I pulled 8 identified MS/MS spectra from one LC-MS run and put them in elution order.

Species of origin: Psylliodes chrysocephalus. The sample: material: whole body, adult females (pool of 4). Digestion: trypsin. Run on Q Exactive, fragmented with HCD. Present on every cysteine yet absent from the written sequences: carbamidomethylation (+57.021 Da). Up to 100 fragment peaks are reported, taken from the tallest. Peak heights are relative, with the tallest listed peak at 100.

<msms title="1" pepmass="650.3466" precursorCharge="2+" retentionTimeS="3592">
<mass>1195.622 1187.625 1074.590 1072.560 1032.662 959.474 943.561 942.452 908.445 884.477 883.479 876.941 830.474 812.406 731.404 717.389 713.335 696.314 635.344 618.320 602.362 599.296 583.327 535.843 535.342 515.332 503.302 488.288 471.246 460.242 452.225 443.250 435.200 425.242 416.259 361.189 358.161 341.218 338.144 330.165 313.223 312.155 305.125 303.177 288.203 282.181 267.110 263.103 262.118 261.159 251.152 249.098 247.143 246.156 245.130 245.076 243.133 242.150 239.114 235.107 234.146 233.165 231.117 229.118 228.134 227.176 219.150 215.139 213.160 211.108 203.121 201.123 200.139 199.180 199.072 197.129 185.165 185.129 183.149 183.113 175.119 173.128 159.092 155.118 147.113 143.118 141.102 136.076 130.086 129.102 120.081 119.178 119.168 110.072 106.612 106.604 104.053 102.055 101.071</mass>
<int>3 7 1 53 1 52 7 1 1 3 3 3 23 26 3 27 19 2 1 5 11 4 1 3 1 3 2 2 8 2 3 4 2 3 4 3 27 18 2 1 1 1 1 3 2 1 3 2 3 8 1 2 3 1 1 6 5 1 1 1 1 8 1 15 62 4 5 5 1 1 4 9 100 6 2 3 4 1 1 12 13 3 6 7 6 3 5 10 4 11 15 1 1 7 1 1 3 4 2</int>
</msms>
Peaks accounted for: y1 +R (175.119) | y3 +NY (452.225) | y4 +F (599.296) | y5 +N (713.335) | y6 +V (812.406) | y7 +F (959.474) | y8 +I (1072.560) | b2 +NI (228.134) | b3 +I (341.218) | b4 +F (488.288) | y3-NH3 (435.200) | y5-NH3 (696.314) | y7-NH3 (942.452) | b2-NH3 (211.108) | a2 (200.139) | a3 (313.223) | internal II-CO (199.180) | internal FV-CO (219.150) | internal II (227.176) | internal IF-CO (233.165) | internal FV (247.143) | internal IF (261.159) | internal NF (262.118) | internal FVN (361.189) | Imm-F (120.081) | Imm-Y (136.076)
Match: NIIFVNFNYR 0.99
PTMs: none
Share of listed intensity explained: 57%
Protein: Carboxylic ester hydrolase (PSYICH_LOCUS2120, A0A9P0CIA8)
Precursor neutral mass: 1298.679 Da
Likely also present: IDELIDSVLQR/2 at m/z 650.86, with b2 (229.118) | y2 (303.177) | b3 (358.161) | y3 (416.259) | b4 (471.246) | y4 (515.332) | y5 (602.362) | y6 (717.389) | y7 (830.474) | y8 (943.561) | y10 (1187.625)

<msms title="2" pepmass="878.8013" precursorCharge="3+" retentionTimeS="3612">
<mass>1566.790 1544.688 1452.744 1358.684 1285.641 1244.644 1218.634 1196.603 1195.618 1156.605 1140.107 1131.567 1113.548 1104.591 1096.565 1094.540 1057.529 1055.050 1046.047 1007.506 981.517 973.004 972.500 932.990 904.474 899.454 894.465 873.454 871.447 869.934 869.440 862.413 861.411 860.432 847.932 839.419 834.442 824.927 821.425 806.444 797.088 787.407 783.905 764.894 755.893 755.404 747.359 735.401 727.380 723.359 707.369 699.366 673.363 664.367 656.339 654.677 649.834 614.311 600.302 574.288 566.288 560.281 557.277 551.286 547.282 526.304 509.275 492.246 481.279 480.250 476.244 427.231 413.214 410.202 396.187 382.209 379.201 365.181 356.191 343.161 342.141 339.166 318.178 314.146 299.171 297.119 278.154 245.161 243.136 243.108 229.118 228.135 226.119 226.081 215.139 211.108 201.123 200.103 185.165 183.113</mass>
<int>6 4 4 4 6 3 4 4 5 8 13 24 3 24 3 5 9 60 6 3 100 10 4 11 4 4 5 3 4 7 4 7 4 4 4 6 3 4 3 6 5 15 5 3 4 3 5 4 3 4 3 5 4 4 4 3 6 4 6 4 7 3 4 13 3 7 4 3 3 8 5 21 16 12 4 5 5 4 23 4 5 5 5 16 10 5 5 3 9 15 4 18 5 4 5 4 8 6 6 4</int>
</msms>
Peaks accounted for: y2 +MK (278.154) | y3 +T (379.201) | y4 +T (480.250) | y5 +A (551.286) | y6 +I (664.367) | y7 +A (735.401) | y8 +A (806.444) | y11 +NAI (1104.591) | y12 +N (1218.634) | y14 +PH (1452.744) | y15++ +G (755.404) | y16 +G (1566.790) | y16++ (783.905) | y17++ +Q (847.932) | y18++ +L (904.474) | y19++ +G (932.990) | y20++ +P (981.517) | y21++ +F (1055.050) | y23++ +AV (1140.107) | b2 +IN (228.135) | b3 +Q (356.191) | b4 +A (427.231) | b5 +V (526.304) | b6 +F (673.363) | b25++ (1244.644) | y17-NH3++ (839.419) | y20-H2O++ (972.500) | y20-NH3++ (973.004) | y21-H2O++ (1046.047) | y23-NH3++ (1131.567) | y24-NH3++ (1195.618) | b2-NH3 (211.108) | b3-NH3 (339.166) | b4-NH3 (410.202) | b5-NH3 (509.275) | b6-NH3 (656.339) | internal QA (200.103) | internal NQ (243.108) | internal QAV (299.171) | internal NQA (314.146) | internal NQAV (413.214)
Match: INQAVFPGLQGGPHNNAIAAIATTMK 0.99
PTMs: none
Share of listed intensity explained: 64%
Protein: Serine hydroxymethyltransferase (PSYICH_LOCUS1901, A0A9P0CFD9)
Precursor neutral mass: 2633.382 Da

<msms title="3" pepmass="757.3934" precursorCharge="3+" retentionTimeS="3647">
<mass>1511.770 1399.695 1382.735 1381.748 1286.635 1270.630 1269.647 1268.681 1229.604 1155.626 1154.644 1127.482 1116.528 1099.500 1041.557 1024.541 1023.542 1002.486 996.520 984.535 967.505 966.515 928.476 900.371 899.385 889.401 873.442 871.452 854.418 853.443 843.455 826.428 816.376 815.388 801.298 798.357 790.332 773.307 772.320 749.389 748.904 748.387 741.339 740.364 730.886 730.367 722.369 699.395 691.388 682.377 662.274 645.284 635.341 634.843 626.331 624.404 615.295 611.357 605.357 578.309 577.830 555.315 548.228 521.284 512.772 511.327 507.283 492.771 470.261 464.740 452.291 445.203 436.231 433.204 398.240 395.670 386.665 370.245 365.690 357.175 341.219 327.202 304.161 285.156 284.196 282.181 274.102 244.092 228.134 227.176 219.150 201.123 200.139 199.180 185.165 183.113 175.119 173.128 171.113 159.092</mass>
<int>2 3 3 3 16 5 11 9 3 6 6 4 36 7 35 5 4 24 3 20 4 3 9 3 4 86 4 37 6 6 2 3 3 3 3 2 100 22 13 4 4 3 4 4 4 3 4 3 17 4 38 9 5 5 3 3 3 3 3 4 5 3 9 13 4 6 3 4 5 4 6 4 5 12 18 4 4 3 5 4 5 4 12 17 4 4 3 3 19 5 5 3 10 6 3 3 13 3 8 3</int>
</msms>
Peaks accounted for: y1 +R (175.119) | y2 +E (304.161) | y3 +E (433.204) | y4 +D (548.228) | y5 +N (662.274) | y6 +Q (790.332) | y6++ (395.670) | y7 +V (889.401) | y7++ (445.203) | y8 +L (1002.486) | y9 +N (1116.528) | y10 +L (1229.604) | y11 +G (1286.635) | b3 +GDT (274.102) | b6 +KNE (645.284) | b8 +LL (871.452) | b8++ (436.231) | b9 +L (984.535) | b9++ (492.771) | b10 +G (1041.557) | b10++ (521.284) | b11 +L (1154.644) | b11++ (577.830) | b12 +N (1268.681) | b12++ (634.843) | b13++ +L (691.388) | y6-H2O (772.320) | y6-NH3 (773.307) | y6-H2O++ (386.665) | y9-NH3 (1099.500) | y13-NH3++ (748.387) | b7-H2O (740.364) | b7-NH3 (741.339) | b8-H2O (853.443) | b8-NH3 (854.418) | b9-NH3 (967.505) | b10-H2O (1023.542) | b10-NH3++ (512.772) | b12-NH3++ (626.331) | b13-H2O++ (682.377) | a8 (843.455) | internal LG (171.113) | internal LL-CO (199.180) | internal LN-CO (200.139) | internal LL (227.176) | internal LN (228.134) | internal NE (244.092) | internal LLG (284.196) | internal GLN (285.156) | internal NLV (327.202) | internal LNL (341.219) | internal NEL (357.175) | internal LGLN (398.240) | internal NELL (470.261) | b12++ 13C (635.341)
Match: GDTKNELLLGLNLVQNDEER 0.99
PTMs: none
Share of listed intensity explained: 81%
Protein: Serpin domain-containing protein (PSYICH_LOCUS5996, A0A9P0CN97)
Precursor neutral mass: 2269.158 Da

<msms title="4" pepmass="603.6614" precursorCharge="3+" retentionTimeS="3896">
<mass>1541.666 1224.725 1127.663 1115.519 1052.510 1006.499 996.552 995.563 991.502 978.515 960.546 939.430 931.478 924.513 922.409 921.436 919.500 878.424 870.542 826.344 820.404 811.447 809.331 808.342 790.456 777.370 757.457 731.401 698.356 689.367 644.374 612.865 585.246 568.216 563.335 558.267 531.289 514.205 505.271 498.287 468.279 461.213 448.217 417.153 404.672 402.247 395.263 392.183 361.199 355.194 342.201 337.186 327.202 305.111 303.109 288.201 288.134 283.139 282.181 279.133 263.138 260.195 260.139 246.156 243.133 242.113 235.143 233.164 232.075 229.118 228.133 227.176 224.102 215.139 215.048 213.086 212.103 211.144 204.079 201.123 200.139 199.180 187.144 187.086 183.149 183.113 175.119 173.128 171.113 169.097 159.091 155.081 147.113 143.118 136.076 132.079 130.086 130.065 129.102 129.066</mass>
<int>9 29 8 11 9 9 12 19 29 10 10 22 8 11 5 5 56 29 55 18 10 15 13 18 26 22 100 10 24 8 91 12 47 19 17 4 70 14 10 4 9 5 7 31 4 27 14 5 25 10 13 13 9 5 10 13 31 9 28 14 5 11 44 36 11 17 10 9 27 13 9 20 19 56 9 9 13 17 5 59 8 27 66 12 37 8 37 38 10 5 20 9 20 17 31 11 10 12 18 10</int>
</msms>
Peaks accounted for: y1 +R (175.119) | y2 +L (288.201) | y3 +N (402.247) | y4 +E (531.289) | y5 +L (644.374) | y6 +L (757.457) | y7 +I (870.542) | y10 +GSI (1127.663) | y11 +P (1224.725) | y11++ (612.865) | b2 +AC (232.075) | b3 +A (303.109) | b4 +N (417.153) | b5 +P (514.205) | b6 +A (585.246) | b9 +PGS (826.344) | b10 +I (939.430) | b11 +I (1052.510) | b6-NH3 (568.216) | b9-H2O (808.342) | b9-NH3 (809.331) | b10-H2O (921.436) | b10-NH3 (922.409) | a2 (204.079) | internal PGS-H2O (224.102) | internal PGS (242.113) | internal ANP (283.139) | internal PGSI (355.194) | internal PGSII (468.279)
Match: ACANPAPGSIILLENLR 0.99
PTMs: only the fixed ones
Share of listed intensity explained: 38%
Protein: Phosphoglycerate kinase (PSYICH_LOCUS6511, A0A9P0CTV7)
Precursor neutral mass: 1807.962 Da

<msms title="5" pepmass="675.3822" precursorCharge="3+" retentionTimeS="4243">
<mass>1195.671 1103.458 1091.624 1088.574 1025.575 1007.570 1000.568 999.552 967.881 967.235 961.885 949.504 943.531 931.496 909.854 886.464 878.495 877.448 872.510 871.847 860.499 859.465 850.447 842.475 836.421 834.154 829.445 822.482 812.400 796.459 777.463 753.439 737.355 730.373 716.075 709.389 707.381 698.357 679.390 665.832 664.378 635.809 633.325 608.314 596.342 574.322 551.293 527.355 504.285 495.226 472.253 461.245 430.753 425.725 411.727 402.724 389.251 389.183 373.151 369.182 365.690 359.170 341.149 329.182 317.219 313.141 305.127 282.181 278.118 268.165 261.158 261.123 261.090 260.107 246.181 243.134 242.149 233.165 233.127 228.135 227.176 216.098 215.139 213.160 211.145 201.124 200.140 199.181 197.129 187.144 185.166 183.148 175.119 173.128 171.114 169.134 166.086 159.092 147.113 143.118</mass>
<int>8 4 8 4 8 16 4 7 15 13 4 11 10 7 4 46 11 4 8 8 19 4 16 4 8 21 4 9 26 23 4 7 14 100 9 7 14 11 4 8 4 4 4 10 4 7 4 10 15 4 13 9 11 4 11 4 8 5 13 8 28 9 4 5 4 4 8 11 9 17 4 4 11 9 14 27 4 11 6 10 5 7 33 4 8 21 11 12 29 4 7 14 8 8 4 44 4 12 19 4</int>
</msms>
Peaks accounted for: y1 +R (175.119) | y3 +TI (389.251) | y4 +D (504.285) | y5 +E (633.325) | y6 +P (730.373) | y6++ (365.690) | y7 +V (829.445) | y8 +G (886.464) | y9 +L (999.552) | b2 +QI (242.149) | b5 +HAT (551.293) | b6 +L (664.378) | b7 +L (777.463) | b8 +T (878.495) | b9 +F (1025.575) | b11 +LG (1195.671) | b8-H2O (860.499) | b8-H2O++ (430.753) | b9-H2O (1007.570)
Match: QIHATLLTFLGVPEDTIR 0.90
PTMs: none
Share of listed intensity explained: 27%
Protein: TOG domain-containing protein (PSYICH_LOCUS787, A0A9P0G645)
Precursor neutral mass: 2023.125 Da

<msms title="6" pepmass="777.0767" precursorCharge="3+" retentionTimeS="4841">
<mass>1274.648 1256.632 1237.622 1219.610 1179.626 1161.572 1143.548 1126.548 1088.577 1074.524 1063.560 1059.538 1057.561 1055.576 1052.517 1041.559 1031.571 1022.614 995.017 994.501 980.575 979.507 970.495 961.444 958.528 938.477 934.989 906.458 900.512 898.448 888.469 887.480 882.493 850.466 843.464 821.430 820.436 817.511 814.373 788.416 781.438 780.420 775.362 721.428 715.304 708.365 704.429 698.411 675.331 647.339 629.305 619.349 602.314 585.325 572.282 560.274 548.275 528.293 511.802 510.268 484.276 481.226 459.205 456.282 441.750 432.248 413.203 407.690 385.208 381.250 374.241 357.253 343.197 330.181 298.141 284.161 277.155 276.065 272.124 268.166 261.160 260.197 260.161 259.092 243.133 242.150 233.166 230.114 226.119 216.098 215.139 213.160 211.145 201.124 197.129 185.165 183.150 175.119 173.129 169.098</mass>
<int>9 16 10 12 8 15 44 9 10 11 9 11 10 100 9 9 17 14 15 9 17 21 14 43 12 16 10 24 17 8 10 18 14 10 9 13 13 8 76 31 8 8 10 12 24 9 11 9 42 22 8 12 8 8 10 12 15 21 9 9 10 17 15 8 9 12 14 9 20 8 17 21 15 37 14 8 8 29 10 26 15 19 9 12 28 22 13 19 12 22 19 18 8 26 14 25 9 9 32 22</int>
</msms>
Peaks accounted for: y2 +KL (260.197) | y3 +N (374.241) | y6 +SFL (721.428) | y7 +E (850.466) | y8 +E (979.507) | y10 +SL (1179.626) | b5 (585.325) | b6 +L (698.411) | b8 +TT (900.512) | b9 +Y (1063.560) | b11 +SS (1237.622) | b5-H2O++ (284.161) | b7-H2O (781.438) | b8-H2O (882.493) | b8-H2O++ (441.750) | b11-H2O (1219.610)
Match: KLDLDLTTYSSLEESFLNKL 0.90
PTMs: none
Share of listed intensity explained: 11%
Protein: Peptidase M16C associated domain-containing protein (PSYICH_LOCUS8755, A0A9P0CYU9)
Precursor neutral mass: 2328.208 Da

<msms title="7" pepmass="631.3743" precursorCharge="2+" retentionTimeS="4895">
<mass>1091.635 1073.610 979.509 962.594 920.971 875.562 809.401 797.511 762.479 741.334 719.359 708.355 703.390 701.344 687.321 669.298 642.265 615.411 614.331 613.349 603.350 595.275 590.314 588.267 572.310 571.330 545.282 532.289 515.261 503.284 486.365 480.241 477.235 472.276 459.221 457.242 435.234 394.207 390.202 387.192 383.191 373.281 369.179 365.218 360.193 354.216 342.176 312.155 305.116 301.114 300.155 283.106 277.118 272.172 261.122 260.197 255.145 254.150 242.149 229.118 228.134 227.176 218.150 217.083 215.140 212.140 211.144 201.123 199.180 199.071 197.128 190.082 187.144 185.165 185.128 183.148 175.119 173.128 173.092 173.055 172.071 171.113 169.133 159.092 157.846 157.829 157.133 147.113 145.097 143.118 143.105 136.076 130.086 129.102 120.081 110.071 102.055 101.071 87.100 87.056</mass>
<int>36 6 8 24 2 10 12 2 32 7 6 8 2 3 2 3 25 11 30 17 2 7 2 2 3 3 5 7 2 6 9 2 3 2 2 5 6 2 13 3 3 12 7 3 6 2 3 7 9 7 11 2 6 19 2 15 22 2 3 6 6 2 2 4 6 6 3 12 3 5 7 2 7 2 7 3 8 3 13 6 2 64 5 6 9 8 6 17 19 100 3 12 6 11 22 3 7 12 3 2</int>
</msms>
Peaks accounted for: y1 +K (147.113) | y2 +L (260.197) | y3 +L (373.281) | y4 +L (486.365) | y5 +E (615.411) | y6 +F (762.479) | y7 +L (875.562) | y8 +S (962.594) | y9 +E (1091.635) | b2 +AV (171.113) | b3 +E (300.155) | y1-H2O (129.102) | y1-NH3 (130.086) | b4-H2O (369.179) | a2 (143.118) | internal SL-CO (173.128) | internal ES-H2O (199.071) | internal LL-CO (199.180) | internal SL (201.123) | internal ES (217.083) | internal LL (227.176) | internal VE (229.118) | internal FE (277.118) | internal LFE (390.202) | internal ESLF (477.235) | internal LFEL (503.284) | Imm-E (102.055) | Imm-F (120.081)
Match: AVESLFELLLK 0.99
PTMs: none
Share of listed intensity explained: 51%
Protein: isoleucine--tRNA ligase (PSYICH_LOCUS12270, A0A9P0GEB1)
Precursor neutral mass: 1260.734 Da

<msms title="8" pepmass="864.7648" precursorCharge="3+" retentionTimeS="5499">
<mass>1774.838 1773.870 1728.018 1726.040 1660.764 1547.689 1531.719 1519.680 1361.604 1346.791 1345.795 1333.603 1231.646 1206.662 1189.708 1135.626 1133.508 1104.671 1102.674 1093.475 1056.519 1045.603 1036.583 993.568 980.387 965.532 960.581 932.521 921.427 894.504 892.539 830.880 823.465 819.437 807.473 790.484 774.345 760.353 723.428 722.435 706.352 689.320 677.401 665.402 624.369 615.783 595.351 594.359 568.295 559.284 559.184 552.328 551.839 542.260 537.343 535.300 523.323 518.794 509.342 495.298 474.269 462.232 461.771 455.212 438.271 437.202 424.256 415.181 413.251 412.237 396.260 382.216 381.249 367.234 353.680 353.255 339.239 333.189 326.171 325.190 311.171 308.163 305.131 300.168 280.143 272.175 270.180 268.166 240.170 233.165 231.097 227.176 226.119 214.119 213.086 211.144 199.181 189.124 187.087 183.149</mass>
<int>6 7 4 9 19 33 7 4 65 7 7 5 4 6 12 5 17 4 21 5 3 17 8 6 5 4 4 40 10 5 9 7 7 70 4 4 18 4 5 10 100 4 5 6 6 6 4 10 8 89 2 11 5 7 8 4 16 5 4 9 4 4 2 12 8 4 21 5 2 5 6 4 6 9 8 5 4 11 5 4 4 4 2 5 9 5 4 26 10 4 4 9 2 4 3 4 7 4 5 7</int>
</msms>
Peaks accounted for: y3 +GTR (333.189) | y4 +E (462.232) | y5 +P (559.284) | y5++ (280.143) | y6 +F (706.352) | y6++ (353.680) | y7 +L (819.437) | y8 +L (932.521) | y9 +L (1045.603) | b3 +(pyro)-QIT (326.171) | b4 +E (455.212) | b5 +L (568.295) | b8 +SEH (921.427) | b10 +PD (1133.508) | b11++ +P (615.783) | b12 +M (1361.604) | b13 +W (1547.689) | b13++ (774.345) | b14 +L (1660.764) | b14++ (830.880) | b15 +L (1773.870) | y5-NH3 (542.260) | y6-NH3 (689.320) | b3-H2O (308.163) | b4-H2O (437.202) | a12 (1333.603) | a13 (1519.680) | internal LL-CO (199.181) | internal PD (213.086) | internal LL (227.176) | internal TE (231.097) | internal WL-CO (272.175) | internal WL (300.168) | internal WLL (413.251) | internal PMW (415.181)
Match: (pyro)-QITELSEHPDPMWLLLFPEGTR 0.99
PTMs: cyclisation to pyroglutamate on the N-terminus
Share of listed intensity explained: 59%
Protein: Phospholipid/glycerol acyltransferase domain-containing protein (PSYICH_LOCUS5858, A0A9P0GCU9)
Precursor neutral mass: 2591.273 Da